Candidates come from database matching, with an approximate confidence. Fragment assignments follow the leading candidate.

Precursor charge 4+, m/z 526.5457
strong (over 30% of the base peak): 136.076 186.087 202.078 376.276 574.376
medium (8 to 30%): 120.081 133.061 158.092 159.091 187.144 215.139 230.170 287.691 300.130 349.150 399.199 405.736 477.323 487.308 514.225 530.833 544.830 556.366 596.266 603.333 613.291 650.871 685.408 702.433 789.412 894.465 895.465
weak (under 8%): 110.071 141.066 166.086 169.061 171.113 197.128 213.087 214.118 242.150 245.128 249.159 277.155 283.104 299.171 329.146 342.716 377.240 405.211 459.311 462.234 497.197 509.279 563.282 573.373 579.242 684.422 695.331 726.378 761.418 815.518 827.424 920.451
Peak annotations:
y1 +K(tmt)	376.276
y2 +T	477.323
y3 +P	574.376
y3^2	287.691
y4 +Q	702.433
y5 +L	815.518
b2 +NA	186.087
b3 +N	300.130
b4 +V	399.199
b5 +D	514.225
b6 +V	613.291
b7 +I	726.378
b8 +T	827.424
y2-H2O	459.311
y3-H2O	556.366
y4-H2O	684.422
y4-NH3	685.408
y4-H2O^2	342.716
b2-NH3	169.061
b3-NH3	283.104
b5-NH3	497.197
b6-NH3	596.266
a2	158.092
internal-LG	171.113
internal-IT-CO	187.144
internal-IT-H2O	197.128
internal-NV	214.118
internal-IT	215.139
internal-LQ	242.150
internal-YL-CO	249.159
internal-YL	277.155
internal-LGQ	299.171
internal-NVD	329.146
internal-GQY	349.150
internal-QYL	405.211
internal-LGQY	462.234
imm(Y)	136.076
cleaved tag	230.170
Rank 1: NANVDVITLGQYLQPTK(tmt), 99%
Mods: a TMT 6/10/11-plex tag on K17 | Formula: C91[13C]4H156N23[15N]O29 | Calculated mass: 2102.1575 Da | Mass error: -1.8 ppm | Share of listed intensity explained: 63% | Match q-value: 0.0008 | Neutral mass: 2102.154 Da | Residues the ladder does not order: N1-A2, L9-Y12

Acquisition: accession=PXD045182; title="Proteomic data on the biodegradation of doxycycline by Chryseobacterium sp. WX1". Sample species: Chryseobacterium sp. P567. Cells lysed in 8 M urea/1% SDS with sonication, BCA quantified, reduced, alkylated, digested; peptides TMT-labelled, pooled, fractionated by high-pH C18 UPLC; fractions analysed on Orbitrap Exploris 480. Sample details: strain: WX1; material: cells; time: 24 h; medium: doxycycline degradation medium. Protease for the digest: trypsin. Mass spectrometer Orbitrap Exploris 480, fragmentation HCD.